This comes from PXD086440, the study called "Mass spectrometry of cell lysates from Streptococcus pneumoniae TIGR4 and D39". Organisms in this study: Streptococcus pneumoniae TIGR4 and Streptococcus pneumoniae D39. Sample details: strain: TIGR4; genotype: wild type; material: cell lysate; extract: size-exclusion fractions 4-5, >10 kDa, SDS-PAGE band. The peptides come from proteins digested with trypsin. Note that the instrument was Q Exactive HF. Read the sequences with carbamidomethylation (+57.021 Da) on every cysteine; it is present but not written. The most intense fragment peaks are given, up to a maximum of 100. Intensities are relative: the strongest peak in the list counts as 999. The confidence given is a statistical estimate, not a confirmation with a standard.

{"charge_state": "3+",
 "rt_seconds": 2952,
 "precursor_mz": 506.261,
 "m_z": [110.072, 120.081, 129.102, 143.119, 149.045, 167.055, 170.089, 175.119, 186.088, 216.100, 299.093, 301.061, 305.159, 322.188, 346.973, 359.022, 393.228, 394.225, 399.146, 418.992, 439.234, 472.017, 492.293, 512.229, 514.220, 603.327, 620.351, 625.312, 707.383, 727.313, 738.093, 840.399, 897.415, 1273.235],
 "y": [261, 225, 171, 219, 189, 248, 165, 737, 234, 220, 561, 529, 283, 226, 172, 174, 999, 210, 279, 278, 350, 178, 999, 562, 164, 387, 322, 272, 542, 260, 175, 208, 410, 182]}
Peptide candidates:
- NM[Oxidation]HLIGQSQVAFR (confidence 0.99)
Modifications: oxidation on M2; Formula: C65H105N21O19S; Calculated mass: 1515.7616 Da; Intensity explained: 57%; From protein: Septation ring formation regulator EzrA (ezrA, Q04L94); Location: 59-71; Observed mass: 1515.761 Da; Residues whose order the peaks leave open: N1-H3, G6-Q7
Fragment annotation: imm H (110.072), imm F (120.081), y1 (175.119), int GQ (186.088), int QS (216.100), y2-NH3 (305.159), y2 (322.188), y3 (393.228), b3 (399.146), y4 (492.293), b4 (512.229), y5-NH3 (603.327), y5 (620.351), b5 (625.312), y6 (707.383)